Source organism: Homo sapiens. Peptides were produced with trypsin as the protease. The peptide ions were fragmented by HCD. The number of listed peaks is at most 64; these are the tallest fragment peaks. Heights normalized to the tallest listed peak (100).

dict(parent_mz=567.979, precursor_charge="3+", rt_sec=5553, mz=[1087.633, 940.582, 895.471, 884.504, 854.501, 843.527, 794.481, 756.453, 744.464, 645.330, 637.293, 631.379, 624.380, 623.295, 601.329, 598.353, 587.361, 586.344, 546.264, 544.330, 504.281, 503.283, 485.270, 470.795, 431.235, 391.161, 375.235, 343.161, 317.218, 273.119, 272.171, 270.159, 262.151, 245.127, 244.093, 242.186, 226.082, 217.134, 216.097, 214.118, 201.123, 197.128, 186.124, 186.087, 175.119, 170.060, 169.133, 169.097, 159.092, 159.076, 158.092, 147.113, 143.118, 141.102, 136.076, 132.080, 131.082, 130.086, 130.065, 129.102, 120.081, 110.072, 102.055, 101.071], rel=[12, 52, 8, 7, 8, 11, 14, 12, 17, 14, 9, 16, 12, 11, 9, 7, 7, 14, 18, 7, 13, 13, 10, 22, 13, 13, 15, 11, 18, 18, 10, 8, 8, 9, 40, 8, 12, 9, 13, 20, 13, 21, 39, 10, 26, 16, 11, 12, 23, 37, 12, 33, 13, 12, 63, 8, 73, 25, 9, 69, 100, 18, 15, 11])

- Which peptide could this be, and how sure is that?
  SANVNEFPVLKADGIK
Match confidence: firm

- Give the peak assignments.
  * 102.06 = Imm-E
* 120.08 = Imm-F
* 129.10 = y_1-H2O
* 130.09 = y_1-NH3
* 131.08 = a_2
* 147.11 = y_1
* 159.08 = b_2
* 242.19 = y_2-H2O
* 244.09 = internal ADG
* 245.13 = a_3
* 273.12 = b_3
* 317.22 = y_3
* 343.16 = internal VNE
* 391.16 = internal NEF
* 470.80 = y_9^2
* 485.27 = y_5-H2O
* 503.28 = y_5
* 544.33 = y_10^2
* 631.38 = y_6
* 744.46 = y_7
* 843.53 = y_8
* 940.58 = y_9

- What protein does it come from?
  Exportin-2 (CSE1L, P55060), residues 471 to 486.